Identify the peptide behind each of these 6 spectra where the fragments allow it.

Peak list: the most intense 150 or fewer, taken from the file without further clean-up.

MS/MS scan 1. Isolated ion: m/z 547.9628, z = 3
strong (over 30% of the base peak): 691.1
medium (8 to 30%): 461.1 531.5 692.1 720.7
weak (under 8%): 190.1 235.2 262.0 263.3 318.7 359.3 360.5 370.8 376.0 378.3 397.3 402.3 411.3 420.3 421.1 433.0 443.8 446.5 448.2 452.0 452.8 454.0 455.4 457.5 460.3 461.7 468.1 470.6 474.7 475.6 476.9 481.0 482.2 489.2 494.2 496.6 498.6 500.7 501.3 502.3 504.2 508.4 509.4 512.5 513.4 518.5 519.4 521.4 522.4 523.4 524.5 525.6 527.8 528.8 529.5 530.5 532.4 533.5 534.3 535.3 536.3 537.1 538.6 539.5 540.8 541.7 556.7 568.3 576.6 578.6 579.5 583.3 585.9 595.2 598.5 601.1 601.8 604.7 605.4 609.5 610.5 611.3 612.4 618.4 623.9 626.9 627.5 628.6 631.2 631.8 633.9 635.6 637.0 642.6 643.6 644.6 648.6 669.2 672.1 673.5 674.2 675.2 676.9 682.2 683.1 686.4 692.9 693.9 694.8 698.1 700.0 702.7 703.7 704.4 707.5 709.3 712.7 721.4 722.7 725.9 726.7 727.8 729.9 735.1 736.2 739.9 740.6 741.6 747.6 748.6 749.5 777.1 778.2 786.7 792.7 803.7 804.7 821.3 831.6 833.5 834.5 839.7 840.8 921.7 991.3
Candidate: YGVNLAQGVLDLHSR
Reliability: 45%
Precursor neutral mass: 1640.867 Da
Matched peaks: 691.1 b13++, 627.5 y5, 512.5 y4, 803.7 b8, 740.6 y6, 529.5 b5-H2O, 610.5 y5-NH3, 628.6 y5 isotope, 804.7 b8 isotope, 611.3 y5-NH3 isotope, 513.4 y4 isotope, 741.6 y6 isotope

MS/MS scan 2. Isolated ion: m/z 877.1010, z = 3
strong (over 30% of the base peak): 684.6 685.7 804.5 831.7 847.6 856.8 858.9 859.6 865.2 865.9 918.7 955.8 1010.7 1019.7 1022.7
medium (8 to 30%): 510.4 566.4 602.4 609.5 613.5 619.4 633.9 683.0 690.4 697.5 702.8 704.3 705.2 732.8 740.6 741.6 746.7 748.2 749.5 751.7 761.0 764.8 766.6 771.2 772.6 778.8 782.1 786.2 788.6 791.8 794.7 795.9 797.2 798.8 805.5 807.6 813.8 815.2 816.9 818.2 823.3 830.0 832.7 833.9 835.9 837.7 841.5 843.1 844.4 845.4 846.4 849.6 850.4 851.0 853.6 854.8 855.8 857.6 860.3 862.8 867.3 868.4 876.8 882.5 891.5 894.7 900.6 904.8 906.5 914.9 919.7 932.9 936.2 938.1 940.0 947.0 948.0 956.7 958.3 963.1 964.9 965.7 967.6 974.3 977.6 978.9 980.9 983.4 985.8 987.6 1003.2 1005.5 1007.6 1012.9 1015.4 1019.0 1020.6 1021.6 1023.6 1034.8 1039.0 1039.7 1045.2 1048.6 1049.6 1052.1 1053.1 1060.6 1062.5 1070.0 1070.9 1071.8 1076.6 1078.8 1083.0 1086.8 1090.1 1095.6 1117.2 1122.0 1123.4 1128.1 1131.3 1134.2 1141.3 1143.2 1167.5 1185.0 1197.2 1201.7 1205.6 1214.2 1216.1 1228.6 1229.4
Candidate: SPLYGTTSGGTPFSGSLTSM(ox)PLEGLR
Reliability: 90%
Mods: oxidation on M20 | Mass error: +2.7 ppm | Protein: Jacalin-type lectin domain-containing protein (SELMODRAFT_441296, D8RIC7) | Protein positions: 66-91 | Precursor neutral mass: 2628.281 Da | Order not shown by the fragments: S1-T6, G9-T11, P12-L17, P21-L22, E23-R26
Matched peaks: 684.6 y6, 804.5 y15++, 856.8 b18++, 1019.7 y9, 955.8 y19++, 1022.7 b11, 685.7 y6 isotope, 847.6 b18-H2O++, 831.7 y7, 918.7 y8, 1020.6 y9 isotope, 1023.6 b11 isotope, 1078.8 b22++, 832.7 y7 isotope, 807.6 b8, 919.7 y8 isotope, 619.4 b6

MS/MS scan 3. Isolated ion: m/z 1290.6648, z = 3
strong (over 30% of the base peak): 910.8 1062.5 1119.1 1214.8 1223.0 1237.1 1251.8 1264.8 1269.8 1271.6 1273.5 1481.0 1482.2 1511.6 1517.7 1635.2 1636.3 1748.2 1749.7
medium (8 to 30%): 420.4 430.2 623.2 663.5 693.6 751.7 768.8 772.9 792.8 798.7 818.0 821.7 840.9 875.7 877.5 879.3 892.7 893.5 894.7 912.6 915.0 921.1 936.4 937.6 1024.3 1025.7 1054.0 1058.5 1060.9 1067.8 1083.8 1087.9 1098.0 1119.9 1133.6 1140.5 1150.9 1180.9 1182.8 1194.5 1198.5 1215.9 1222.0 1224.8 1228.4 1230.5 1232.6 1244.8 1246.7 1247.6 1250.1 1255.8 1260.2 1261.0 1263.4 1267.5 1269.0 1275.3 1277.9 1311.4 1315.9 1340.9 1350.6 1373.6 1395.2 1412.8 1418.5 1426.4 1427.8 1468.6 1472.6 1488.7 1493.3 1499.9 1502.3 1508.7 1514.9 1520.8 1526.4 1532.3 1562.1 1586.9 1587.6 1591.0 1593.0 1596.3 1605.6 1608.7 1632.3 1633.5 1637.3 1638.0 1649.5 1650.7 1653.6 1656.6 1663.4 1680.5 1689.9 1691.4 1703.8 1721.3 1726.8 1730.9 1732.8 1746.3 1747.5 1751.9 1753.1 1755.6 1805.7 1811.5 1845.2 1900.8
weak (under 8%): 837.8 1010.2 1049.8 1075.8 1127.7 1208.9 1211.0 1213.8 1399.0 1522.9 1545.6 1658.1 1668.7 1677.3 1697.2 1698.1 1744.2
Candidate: AQPLGTISAAPWGSALILPISYTYIAMM(ox)GSEGLTSASK
Reliability: 65%
Alternative assignments: AQPLGTISAAPWGSALILPISYTYIAM(ox)MGSEGLTSASK (prob. 25%)
Precursor neutral mass: 3868.973 Da
Matched peaks (first sequence): 1481.0 y28++, 1214.8 y12, 1062.5 y20++, 1748.2 b18, 1635.2 b17, 910.8 b10, 1237.1 b24++, 1083.8 y11, 821.7 b9-H2O, 1267.5 y24++, 792.8 y8, 1215.9 y12 isotope, 1845.2 b19, 663.5 y7, 1399.0 y14

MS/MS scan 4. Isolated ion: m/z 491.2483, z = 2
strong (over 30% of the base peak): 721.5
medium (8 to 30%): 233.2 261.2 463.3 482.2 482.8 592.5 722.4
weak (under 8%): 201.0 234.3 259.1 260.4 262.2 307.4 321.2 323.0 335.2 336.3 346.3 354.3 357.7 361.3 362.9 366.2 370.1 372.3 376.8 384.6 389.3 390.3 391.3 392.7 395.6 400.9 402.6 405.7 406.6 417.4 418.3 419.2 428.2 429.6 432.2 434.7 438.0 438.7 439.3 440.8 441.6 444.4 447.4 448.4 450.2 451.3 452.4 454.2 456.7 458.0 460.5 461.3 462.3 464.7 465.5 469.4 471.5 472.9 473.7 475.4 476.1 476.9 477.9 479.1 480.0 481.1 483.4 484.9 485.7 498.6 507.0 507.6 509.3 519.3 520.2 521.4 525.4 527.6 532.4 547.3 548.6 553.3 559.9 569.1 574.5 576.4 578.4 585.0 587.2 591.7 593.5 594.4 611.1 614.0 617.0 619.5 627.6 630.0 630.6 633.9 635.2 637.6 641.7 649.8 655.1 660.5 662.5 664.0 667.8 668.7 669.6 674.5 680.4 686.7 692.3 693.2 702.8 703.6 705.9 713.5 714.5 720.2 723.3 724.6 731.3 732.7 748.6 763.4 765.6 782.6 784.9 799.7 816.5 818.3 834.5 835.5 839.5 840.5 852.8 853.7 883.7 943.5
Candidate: FIEEGATSK
Reliability: 99%
Mods: none | Mass error: +0.6 ppm | Precursor neutral mass: 980.482 Da | Order not shown by the fragments: G5-K9
Matched peaks: 721.5 y7, 722.4 y7 isotope, 482.2 precursor-H2O++, 233.2 a2, 261.2 b2, 592.5 y6, 463.3 y5, 593.5 y6 isotope, 519.3 b4, 619.5 a6, 834.5 y8, 390.3 b3, 520.2 b4 isotope

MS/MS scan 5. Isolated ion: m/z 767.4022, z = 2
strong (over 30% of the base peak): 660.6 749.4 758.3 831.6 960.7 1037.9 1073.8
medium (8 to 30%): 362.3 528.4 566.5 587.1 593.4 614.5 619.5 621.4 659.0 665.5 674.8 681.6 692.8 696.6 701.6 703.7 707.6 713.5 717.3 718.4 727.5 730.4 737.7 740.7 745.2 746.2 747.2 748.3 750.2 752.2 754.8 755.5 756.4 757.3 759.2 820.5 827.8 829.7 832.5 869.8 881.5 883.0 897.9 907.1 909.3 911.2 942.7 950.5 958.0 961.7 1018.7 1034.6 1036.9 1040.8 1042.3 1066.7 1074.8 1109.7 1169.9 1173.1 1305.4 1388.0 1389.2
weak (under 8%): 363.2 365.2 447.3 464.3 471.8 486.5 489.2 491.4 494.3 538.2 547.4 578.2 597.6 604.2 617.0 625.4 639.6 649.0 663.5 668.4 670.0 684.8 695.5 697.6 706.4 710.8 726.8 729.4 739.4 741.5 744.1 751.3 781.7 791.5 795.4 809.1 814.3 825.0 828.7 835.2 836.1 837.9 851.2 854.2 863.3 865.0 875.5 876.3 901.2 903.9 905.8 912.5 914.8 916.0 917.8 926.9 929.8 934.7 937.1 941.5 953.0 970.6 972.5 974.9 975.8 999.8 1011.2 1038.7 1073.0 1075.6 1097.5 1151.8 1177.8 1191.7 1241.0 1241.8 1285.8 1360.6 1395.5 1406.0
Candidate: VDFVLETHVEAFK
Reliability: 99%
Mods: none | Mass error: +1.5 ppm | Precursor neutral mass: 1532.790 Da | Order not shown by the fragments: V1-D2, T7-H8, A11-K13
Matched peaks: 1073.8 y9, 758.3 precursor-H2O++, 660.6 y11++, 960.7 y8, 831.6 y7, 362.3 b3, 1074.8 y9 isotope, 961.7 y8 isotope, 1169.9 b10, 832.5 y7 isotope, 1040.8 b9, 593.4 y5, 587.1 y10++, 1151.8 b10-H2O, 363.2 b3 isotope

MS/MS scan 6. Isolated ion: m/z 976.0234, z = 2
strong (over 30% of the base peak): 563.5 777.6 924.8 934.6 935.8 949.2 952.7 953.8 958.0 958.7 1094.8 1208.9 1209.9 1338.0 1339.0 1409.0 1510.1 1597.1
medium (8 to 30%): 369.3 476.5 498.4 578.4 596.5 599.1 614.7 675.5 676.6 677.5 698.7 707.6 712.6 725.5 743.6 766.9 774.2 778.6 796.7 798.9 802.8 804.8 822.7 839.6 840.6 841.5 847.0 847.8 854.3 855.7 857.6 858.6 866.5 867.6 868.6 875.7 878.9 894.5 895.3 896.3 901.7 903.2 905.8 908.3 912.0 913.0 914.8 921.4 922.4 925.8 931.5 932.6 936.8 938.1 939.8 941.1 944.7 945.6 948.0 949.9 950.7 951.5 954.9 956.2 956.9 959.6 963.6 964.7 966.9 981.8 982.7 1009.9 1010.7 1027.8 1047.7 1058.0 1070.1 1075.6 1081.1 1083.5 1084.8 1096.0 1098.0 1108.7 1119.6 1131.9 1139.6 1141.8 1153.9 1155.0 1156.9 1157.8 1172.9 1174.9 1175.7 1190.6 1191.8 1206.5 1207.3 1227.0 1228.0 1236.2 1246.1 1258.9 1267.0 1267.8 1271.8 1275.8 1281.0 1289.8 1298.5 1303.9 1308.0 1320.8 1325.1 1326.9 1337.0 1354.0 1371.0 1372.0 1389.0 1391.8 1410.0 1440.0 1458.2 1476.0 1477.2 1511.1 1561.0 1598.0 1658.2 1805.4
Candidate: AGLLSTAENLGFTLSSIEK
Reliability: 99%
Mods: none | Mass error: +0.7 ppm | Precursor neutral mass: 1950.032 Da | Order not shown by the fragments: A1-L4, S16-K19
Matched peaks: 1338.0 y12, 1208.9 y11, 777.6 y7, 924.8 y8, 1409.0 y13, 1094.8 y10, 1597.1 y15, 1209.9 y11 isotope, 953.8 b10-NH3, 563.5 y5, 1510.1 y14, 1339.0 y12 isotope, 952.7 b10-H2O, 778.6 y7 isotope, 743.6 b8, 925.8 y8 isotope, 1174.9 b12, 1511.1 y14 isotope, 1598.0 y15 isotope, 1096.0 y10 isotope, 1410.0 y13 isotope, 954.9 b10-NH3 isotope, 676.6 y6, 981.8 y9, 1275.8 b13, 857.6 b9, 1010.7 b11-NH3, 476.5 y4, 982.7 y9 isotope, 1389.0 b14, 1157.8 b12-NH3, 725.5 b8-H2O, 1476.0 b15, 614.7 b7, 1027.8 b11, 677.5 y6 isotope, 1320.8 y12-NH3, 858.6 b9 isotope, 1175.7 b12 isotope, 1477.2 b15 isotope

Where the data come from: The sample under study is from Selaginella moellendorffii. Digestion was done with trypsin. Acquired on Orbitrap Fusion Lumos. Low-resolution MS/MS; allow 0.5 m/z on fragment masses.